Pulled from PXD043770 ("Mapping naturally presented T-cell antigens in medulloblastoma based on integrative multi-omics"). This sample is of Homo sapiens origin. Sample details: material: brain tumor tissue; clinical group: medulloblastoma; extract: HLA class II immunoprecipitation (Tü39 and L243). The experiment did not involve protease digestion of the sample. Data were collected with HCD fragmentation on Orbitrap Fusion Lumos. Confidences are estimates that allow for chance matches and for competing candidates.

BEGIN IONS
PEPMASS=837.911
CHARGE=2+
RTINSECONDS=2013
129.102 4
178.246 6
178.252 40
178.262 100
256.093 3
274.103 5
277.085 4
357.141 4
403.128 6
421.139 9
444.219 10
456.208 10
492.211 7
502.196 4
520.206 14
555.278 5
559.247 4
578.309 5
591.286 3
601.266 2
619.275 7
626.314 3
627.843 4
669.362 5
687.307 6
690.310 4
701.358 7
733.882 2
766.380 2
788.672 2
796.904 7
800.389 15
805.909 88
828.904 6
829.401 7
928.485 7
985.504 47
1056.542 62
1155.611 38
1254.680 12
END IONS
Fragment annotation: 256.09 (b3-H2O), 274.10 (b3), 277.09 (int(EM[Oxidation])), 357.14 (b4-CH4SO), 403.13 (b4-H2O), 421.14 (b4), 444.22 (y4), 456.21 (b5-CH4SO), 492.21 (a5), 502.20 (b5-H2O), 520.21 (b5), 555.28 (b6-CH4SO), 559.25 (y5), 578.31 (y11^2), 601.27 (b6-H2O), 619.28 (b6), 626.31 (b7-CH4SO), 627.84 (y12^2), 669.36 (y13-CH4SO^2), 687.31 (y6), 690.31 (b7), 701.36 (y13^2), 800.39 (y7), 805.91 (precursor-CH4SO^2), 828.90 (precursor-H2O^2), 829.40 (precursor-NH3^2), 928.49 (y8), 985.50 (y9), 1056.54 (y10), 1155.61 (y11), 1254.68 (y12)
Putative peptide: GSEM[Oxidation]VVAGKLQDRGPD
Assignment confidence: firm
Alternatives: none in contention
Modified residues: oxidation on M4; Molecular formula: C68H115N21O26S; Calculated monoisotopic mass: 1673.8043 Da; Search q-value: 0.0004; Protein: Inter-alpha-trypsin inhibitor heavy chain H4 (ITIH4, Q14624); Residues: 488-503; Organism: Homo sapiens; Measured neutral mass: 1673.807 Da; Order taken from the database: G1-E3, R13-D16